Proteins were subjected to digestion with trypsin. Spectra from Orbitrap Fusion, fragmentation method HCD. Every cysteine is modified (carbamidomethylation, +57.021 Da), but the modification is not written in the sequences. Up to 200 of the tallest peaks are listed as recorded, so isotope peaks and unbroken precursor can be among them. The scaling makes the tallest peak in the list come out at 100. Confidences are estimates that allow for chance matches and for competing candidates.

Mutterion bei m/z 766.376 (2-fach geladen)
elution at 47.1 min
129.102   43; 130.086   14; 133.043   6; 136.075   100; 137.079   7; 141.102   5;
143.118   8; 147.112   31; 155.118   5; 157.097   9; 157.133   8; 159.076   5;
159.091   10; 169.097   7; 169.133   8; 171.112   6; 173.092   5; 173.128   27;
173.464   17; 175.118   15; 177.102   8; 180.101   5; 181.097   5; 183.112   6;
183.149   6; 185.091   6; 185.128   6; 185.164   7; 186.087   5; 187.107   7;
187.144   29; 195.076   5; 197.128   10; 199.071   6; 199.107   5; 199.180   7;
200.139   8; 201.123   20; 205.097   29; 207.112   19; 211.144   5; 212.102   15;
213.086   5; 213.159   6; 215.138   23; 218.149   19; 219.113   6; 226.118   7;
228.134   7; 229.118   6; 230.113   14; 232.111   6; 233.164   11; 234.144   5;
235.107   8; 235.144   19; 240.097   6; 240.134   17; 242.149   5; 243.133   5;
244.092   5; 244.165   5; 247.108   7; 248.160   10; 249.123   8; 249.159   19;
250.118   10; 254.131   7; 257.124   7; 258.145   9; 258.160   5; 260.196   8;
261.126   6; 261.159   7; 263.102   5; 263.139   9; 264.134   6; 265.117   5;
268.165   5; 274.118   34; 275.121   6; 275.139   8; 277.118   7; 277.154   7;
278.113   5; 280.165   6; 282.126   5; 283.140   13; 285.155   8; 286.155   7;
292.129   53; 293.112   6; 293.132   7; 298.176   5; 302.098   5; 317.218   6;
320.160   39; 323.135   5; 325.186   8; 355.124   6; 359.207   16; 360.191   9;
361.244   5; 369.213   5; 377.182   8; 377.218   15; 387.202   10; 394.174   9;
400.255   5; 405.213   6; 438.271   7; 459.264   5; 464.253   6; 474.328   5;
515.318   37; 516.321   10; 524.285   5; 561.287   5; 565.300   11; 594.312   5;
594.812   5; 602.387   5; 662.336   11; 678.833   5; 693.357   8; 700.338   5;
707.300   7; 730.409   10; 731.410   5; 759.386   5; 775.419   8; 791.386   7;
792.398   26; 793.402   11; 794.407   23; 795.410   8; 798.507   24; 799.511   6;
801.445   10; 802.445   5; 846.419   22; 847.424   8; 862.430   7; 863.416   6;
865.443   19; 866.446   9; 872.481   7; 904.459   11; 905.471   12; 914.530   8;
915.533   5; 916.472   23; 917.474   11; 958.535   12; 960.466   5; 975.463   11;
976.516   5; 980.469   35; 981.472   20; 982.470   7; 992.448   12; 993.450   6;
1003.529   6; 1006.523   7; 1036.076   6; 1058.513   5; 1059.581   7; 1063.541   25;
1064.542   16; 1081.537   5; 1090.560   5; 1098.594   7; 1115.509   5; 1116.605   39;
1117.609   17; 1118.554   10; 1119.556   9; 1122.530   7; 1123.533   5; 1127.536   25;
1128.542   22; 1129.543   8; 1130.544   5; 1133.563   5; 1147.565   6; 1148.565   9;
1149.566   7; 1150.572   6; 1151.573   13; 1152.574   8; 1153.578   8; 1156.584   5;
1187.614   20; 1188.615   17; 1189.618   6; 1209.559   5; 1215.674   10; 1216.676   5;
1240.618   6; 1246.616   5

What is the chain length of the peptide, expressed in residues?
14 residues.

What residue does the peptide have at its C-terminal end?
Lysine, i.e. K.

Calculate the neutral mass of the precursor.
By the relation M = (m/z − 1.00728) × 2, M is 1530.737 Da.

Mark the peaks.
  147.112 y1
  234.144 y2
  464.253 y4
  565.300 y5
  693.357 y6
  794.407 y7
  865.443 y8
  980.469 y9
  1127.536 y10
  1240.618 y11
  205.097 b2
  292.129 b3
  405.213 b4
  129.102 y1-18
  130.086 y1-17
  274.118 b3-18
  387.202 b4-18
  177.102 a2
  264.134 a3
  377.218 a4
  275.121 b3-18 isotope
  293.132 b3 isotope
  795.410 y7 isotope
  866.446 y8 isotope
  981.472 y9 isotope
  982.470 y9 2nd isotope
  1128.542 y10 isotope
  1129.543 y10 2nd isotope
  1130.544 y10 3rd isotope

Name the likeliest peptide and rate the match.
FGSLFDATQTMVSK (99%)

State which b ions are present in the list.
b2, b3 and b4.

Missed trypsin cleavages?
Missed sites: 0.